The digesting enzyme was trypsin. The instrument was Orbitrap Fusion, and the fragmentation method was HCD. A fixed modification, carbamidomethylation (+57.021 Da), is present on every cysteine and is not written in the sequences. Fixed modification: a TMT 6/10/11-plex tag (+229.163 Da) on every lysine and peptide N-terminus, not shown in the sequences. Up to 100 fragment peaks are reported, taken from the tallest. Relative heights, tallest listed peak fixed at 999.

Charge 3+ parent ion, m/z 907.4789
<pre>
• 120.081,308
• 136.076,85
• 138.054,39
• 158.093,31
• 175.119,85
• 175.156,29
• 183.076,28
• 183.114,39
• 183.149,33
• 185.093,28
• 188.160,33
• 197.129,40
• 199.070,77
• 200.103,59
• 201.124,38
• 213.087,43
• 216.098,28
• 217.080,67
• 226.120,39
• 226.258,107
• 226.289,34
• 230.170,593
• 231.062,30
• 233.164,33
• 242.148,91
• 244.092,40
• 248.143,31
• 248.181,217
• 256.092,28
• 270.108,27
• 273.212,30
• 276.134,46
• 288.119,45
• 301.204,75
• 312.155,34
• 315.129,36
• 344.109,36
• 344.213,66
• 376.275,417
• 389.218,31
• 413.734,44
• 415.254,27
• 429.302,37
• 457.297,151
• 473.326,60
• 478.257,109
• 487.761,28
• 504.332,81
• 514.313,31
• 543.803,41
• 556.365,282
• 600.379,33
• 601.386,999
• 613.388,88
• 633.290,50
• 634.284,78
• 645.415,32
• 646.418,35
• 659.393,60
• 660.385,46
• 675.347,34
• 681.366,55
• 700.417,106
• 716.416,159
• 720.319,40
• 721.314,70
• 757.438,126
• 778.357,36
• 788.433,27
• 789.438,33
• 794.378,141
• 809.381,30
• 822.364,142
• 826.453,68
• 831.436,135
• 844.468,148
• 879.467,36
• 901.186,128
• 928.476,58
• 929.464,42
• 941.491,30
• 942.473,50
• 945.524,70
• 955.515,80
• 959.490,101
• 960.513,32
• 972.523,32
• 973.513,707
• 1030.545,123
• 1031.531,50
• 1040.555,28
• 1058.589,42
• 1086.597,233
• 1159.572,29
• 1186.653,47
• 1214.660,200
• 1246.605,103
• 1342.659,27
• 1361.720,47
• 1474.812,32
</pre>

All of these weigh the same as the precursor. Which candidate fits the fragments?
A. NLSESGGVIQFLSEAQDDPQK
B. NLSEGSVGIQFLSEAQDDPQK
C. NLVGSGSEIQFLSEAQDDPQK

Answer: C

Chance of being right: 99%
Interpreted peaks: y3 (601.386), b8 (973.513), tag ion (230.170), y1 (376.275), immonium F (120.081), b3 (556.365), b9 (1086.597), b10 (1214.660), y4 (716.416), b2 (457.297), b7 (844.468), y5 (831.436), b6 (757.438), y7 (1030.545), b5 (700.417), y9 (1246.605), y6 (959.490), internal IQ (242.148), b4 (613.388), y2 (504.332), b8-H2O (955.515), internal SE-H2O (199.070), a8 (945.524), b7-H2O (826.453), internal SE (217.080), b1 (344.213), internal AQ (200.103), y6-NH3 (942.473), a10 (1186.653), b11 (1361.720), internal QF (276.134), internal SEA (288.119), internal DP (213.087), internal QD (244.092), internal LS-H2O (183.114), internal PQ (226.120), internal LS (201.124), a2 (429.302), internal AQD (315.129), b12 (1474.812), internal IQF (389.218), internal DD (231.062), y6-H2O (941.491), y8 (1159.572), internal QD-CO (216.098), internal DP-CO (185.093), y10-NH3 (1342.659), internal SEA-H2O (270.108)